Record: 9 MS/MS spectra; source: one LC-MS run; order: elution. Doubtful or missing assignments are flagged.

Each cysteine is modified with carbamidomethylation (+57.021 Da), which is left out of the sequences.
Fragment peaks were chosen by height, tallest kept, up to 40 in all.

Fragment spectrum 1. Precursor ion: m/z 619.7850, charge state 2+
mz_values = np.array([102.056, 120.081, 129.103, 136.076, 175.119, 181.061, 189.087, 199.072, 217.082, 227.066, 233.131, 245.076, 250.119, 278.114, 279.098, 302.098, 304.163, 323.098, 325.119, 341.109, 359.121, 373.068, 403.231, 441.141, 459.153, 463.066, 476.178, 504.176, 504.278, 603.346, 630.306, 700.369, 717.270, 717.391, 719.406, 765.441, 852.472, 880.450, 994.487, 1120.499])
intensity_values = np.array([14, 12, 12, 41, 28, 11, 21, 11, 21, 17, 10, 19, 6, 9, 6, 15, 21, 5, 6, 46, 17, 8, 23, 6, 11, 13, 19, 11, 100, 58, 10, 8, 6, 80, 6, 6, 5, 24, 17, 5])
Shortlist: none found

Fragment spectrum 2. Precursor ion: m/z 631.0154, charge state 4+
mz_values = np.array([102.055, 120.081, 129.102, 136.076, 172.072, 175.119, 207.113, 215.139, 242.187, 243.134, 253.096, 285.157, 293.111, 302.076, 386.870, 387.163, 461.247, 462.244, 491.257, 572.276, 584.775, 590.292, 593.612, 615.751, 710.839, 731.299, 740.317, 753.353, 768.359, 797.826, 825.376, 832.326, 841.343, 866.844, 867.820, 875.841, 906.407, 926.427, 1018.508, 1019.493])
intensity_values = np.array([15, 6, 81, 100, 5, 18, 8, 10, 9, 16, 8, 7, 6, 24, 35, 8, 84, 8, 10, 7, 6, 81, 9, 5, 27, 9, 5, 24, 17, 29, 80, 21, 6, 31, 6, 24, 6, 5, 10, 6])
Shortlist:
1. [-17.0265]-QQFFEHHHSSSGSDSSYEGQTR (confidence 90%)
Chemical formula: C106H145N33O40 | Explained intensity: 51%
Ion assignments: Imm-Y at 136.076, y4 at 461.247, y5 at 590.292, b14++ at 797.826, y6 at 753.353, b16-H2O++ at 875.841, b15-H2O++ at 832.326, y1 at 175.119, Imm-E at 102.055, b13-H2O++ at 731.299, b3 at 387.163, y5-H2O at 572.276, b15++ at 841.343, Imm-F at 120.081, b13++ at 740.317, b10-H2O++ at 615.751

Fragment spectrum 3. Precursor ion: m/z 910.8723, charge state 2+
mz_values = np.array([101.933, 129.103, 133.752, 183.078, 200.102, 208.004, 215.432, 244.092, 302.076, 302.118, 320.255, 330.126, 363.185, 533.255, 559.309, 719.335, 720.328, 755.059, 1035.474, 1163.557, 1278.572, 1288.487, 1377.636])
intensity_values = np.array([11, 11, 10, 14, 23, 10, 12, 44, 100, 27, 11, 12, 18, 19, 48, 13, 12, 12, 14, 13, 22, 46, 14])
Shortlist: no confident match

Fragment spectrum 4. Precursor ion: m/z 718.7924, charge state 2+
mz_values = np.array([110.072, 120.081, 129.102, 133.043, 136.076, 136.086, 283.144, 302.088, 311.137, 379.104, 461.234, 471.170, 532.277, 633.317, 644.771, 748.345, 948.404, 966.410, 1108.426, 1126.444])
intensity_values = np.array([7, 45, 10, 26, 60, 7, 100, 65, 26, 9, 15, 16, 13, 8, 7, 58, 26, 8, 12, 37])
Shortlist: not identified

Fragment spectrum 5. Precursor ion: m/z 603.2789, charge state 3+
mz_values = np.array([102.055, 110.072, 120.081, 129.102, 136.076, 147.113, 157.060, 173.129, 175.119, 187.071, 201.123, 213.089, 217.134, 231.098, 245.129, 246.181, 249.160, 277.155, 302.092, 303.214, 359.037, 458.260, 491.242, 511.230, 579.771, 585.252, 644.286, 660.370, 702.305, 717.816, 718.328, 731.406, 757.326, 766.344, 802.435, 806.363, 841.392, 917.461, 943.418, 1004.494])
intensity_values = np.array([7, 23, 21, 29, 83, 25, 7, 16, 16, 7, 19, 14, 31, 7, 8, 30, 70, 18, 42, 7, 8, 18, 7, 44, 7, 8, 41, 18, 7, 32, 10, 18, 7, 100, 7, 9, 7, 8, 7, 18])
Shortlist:
1. IYPFSGEAHGSDEDRK (confidence 90%)
Chemical formula: C78H114N22O28 | Explained intensity: 65%
Ion assignments: y14++ at 766.344, Imm-Y at 136.076, a2 at 249.160, y14+++ at 511.230, y12++ at 644.286, y13++ at 717.816, int(PF-CO) at 217.134, y1-H2O at 129.102, y1 at 147.113, Imm-H at 110.072, Imm-F at 120.081, b2 at 277.155, y7 at 806.363, int(PF) at 245.129, int(GE) at 187.071, Imm-E at 102.055, y8 at 943.418, y2 at 303.214

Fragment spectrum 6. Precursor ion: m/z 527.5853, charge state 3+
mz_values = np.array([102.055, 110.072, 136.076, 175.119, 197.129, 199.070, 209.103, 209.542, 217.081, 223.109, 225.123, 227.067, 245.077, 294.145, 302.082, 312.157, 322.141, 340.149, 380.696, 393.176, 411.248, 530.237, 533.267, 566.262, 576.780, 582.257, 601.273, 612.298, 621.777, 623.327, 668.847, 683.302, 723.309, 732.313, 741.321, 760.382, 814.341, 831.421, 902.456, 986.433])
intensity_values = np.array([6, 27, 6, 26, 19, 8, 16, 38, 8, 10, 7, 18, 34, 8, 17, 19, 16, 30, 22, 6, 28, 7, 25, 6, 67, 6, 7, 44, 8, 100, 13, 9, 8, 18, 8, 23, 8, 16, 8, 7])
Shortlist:
1. EDLASYAAHPDHVR (confidence 99%)
Chemical formula: C68H101N21O23 | Explained intensity: 74%
Ion assignments: y5 at 623.327, y10++ at 576.780, y11++ at 612.298, b2 at 245.077, b3-H2O at 340.149, y3 at 411.248, Imm-H at 110.072, y1 at 175.119, y9++ at 533.267, y6 at 760.382, y6++ at 380.696, b2-H2O at 227.067, b7-H2O at 732.313, int(AH) at 209.103, int(ASY) at 322.141, y7 at 831.421, y12++ at 668.847, y8 at 902.456, a2 at 217.081, int(ASYA) at 393.176, Imm-Y at 136.076, a1 at 102.055

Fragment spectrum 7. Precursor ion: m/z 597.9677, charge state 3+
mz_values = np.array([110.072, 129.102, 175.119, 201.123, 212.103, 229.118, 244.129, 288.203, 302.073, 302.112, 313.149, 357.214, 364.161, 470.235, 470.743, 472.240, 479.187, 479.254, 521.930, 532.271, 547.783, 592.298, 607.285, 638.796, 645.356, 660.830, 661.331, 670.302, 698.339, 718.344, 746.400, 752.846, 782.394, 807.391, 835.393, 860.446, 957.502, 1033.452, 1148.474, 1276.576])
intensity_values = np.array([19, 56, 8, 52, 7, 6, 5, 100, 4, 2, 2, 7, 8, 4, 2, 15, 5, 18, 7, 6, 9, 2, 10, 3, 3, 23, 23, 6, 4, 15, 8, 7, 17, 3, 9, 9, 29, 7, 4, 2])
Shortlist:
1. DIKDPEHPNTLEDLR (confidence 99%)
Chemical formula: C76H122N22O28 | Explained intensity: 81% | Taxon: Arabidopsis thaliana
Ion assignments: y2 at 288.203, a2 at 201.123, y8 at 957.502, y11++ iso1 at 661.331, y11++ at 660.830, Imm-H at 110.072, y8++ at 479.254, y13++ at 782.394, b4 at 472.240, y12++ at 718.344, b7 at 835.393, y7 at 860.446, y9++ at 547.783, y6 at 746.400, int(PEH) at 364.161, y1 at 175.119, y13+++ at 521.930, b13++ at 752.846, b3 at 357.214, int(PN) at 212.103, int(PNTLED) at 670.302, b2 at 229.118, y4 at 532.271, int(KD) at 244.129, int(DPEH) at 479.187, b6 at 698.339, y5 at 645.356, int(PNT) at 313.149, y8-NH3++ at 470.743

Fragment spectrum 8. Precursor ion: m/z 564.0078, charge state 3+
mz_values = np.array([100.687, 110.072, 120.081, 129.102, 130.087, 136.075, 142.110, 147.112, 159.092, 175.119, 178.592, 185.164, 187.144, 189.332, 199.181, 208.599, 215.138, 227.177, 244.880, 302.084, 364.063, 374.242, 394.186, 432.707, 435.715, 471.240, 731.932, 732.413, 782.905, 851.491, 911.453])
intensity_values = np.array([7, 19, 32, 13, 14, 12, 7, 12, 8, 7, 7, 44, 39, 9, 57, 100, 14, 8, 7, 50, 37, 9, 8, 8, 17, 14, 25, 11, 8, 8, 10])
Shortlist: no reliable match

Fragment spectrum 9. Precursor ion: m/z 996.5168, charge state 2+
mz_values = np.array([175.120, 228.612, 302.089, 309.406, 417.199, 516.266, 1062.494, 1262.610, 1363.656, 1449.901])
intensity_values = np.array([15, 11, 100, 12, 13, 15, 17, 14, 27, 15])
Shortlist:
1. SISEVITSLESLQAETER (confidence 90%)
Chemical formula: C83H142N22O34 | Explained intensity: 42%
Ion assignments: y12 at 1363.656, y9 at 1062.494, b5 at 516.266, y1 at 175.120, y11 at 1262.610, b4 at 417.199

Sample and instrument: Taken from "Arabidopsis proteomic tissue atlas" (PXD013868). Species of origin: Arabidopsis thaliana. Atlas of the proteome and phosphoproteome of 30 tissues of Arabidopsis thaliana Col-0, with protein complex profiling by size-exclusion chromatography in leaf, flower and root, and a seed protein chase experiment with cycloheximide or MG132 over 8 to 24 h. Each sample was deeply fractionated offline, so runs are fractions of samples. Sample details: strain: Columbia-0; genotype: wild type. Digestion of the proteins employed trypsin. Instrument: Q Exactive HF; fragmentation: HCD.